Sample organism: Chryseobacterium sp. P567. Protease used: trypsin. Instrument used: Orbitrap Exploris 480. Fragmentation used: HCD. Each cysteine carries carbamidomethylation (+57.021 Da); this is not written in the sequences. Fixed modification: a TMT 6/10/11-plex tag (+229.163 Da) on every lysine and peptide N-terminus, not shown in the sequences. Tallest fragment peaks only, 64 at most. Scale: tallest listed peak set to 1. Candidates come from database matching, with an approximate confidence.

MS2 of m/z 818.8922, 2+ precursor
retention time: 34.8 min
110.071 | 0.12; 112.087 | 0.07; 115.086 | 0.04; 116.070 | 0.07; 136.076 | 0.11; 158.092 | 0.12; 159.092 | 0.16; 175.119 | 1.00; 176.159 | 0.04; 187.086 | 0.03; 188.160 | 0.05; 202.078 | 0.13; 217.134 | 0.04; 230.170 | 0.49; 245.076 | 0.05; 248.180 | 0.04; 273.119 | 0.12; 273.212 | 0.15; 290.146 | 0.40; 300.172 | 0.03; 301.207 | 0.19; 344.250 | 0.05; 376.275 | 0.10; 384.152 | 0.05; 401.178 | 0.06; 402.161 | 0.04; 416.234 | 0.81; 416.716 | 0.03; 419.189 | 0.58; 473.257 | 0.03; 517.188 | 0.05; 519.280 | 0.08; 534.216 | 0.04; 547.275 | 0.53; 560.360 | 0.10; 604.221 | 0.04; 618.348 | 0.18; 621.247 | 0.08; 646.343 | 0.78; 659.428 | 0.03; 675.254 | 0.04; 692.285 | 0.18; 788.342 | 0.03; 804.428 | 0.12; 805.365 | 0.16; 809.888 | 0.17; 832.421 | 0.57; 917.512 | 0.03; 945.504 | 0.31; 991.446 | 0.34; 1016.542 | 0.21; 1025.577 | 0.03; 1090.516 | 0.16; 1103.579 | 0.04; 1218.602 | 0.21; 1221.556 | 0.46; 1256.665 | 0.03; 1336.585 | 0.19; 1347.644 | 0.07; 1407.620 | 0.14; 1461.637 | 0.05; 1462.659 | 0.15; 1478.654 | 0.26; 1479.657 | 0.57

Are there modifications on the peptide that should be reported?
No reportable modification.

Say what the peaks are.
175.119 -> y1 +R | 290.146 -> y2 +D | 419.189 -> y3 +E | 534.216 -> y4 +D | 621.247 -> y5 +S | 692.285 -> y6 +A | 805.365 -> y7 +L | 991.446 -> y8 +W | 1090.516 -> y9 +V | 1221.556 -> y10 +M | 1336.585 -> y11 +D | 301.207 -> b1 +A | 416.234 -> b2 +D | 547.275 -> b3 +M | 646.343 -> b4 +V | 832.421 -> b5 +W | 945.504 -> b6 +L | 1016.542 -> b7 +A | 1103.579 -> b8 +S | 1218.602 -> b9 +D | 1347.644 -> b10 +E | 1462.659 -> b11 +D | 158.092 -> y1-NH3 | 273.119 -> y2-NH3 | 401.178 -> y3-H2O | 402.161 -> y3-NH3 | 517.188 -> y4-NH3 | 604.221 -> y5-NH3 | 675.254 -> y6-NH3 | 788.342 -> y7-NH3 | 273.212 -> a1 | 519.280 -> a3 | 618.348 -> a4 | 804.428 -> a5 | 917.512 -> a6 | 809.888 -> prec-H2O(2+) | 245.076 -> internal-DE | 300.172 -> internal-WL | 112.087 -> imm. R-NH3 | 159.092 -> imm. W | 230.170 -> intact tag

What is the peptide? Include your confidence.
ADMVWLASDEDR
Estimated confidence: near certain

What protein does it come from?
DNA topoisomerase 1 (topA, A0A411DNY2, Chryseobacterium indologenes), residues 73 to 84 (other genes whose proteins hold it: 1).

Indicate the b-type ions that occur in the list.
b1, b2, b3, b4, b5, b6, b7, b8, b9, b10 and b11.